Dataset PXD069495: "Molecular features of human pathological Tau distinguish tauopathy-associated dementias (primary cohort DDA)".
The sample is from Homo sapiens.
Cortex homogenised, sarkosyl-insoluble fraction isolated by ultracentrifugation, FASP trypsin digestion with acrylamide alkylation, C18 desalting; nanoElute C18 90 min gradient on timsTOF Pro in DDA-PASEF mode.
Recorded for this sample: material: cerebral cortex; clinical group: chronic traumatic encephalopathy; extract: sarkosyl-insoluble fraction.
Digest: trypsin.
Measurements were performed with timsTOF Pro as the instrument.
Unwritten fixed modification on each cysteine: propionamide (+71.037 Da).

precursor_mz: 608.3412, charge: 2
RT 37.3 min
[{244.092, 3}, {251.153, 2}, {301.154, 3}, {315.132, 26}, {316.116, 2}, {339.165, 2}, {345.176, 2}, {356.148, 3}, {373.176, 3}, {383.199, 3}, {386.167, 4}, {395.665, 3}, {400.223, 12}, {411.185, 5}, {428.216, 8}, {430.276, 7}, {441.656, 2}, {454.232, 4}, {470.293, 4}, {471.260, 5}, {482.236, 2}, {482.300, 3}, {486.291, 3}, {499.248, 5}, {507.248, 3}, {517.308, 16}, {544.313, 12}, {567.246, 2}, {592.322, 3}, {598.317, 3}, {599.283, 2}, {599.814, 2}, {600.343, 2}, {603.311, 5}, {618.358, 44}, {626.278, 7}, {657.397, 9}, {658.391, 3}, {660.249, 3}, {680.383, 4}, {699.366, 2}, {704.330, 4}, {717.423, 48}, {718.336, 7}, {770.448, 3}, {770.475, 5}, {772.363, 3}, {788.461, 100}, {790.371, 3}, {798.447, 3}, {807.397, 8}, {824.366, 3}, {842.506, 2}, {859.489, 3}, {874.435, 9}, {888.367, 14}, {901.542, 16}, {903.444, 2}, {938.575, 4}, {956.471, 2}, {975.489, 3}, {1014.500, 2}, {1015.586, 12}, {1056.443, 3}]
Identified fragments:
m/z 430.276: y4
m/z 517.308: y5
m/z 618.358: y6
m/z 717.423: y7
m/z 788.461: y8
m/z 901.542: y9
m/z 1015.586: y10
m/z 315.132: b3
m/z 428.216: b4
m/z 499.248: b5
m/z 598.317: b6
m/z 699.366: b7
m/z 600.343: y6-H2O
m/z 770.448: y8-H2O
m/z 411.185: b4-NH3
m/z 244.092: internal EN
m/z 345.176: internal VTSG
Putative IDs: {"AENIAVTSGVVR": 0.99}
Molecular formula: C51H90N16O18
Calculated monoisotopic mass: 1214.6619 Da
Mass error: +4.9 ppm
Share of listed intensity explained: 61%
Bonds covered: 7 of 11
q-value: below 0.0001
Taxon: Homo sapiens
Precursor neutral mass: 1214.668 Da
Cleavage: one end was not made by the enzyme
Residues whose order the peaks leave open: A1-E2, G9-R12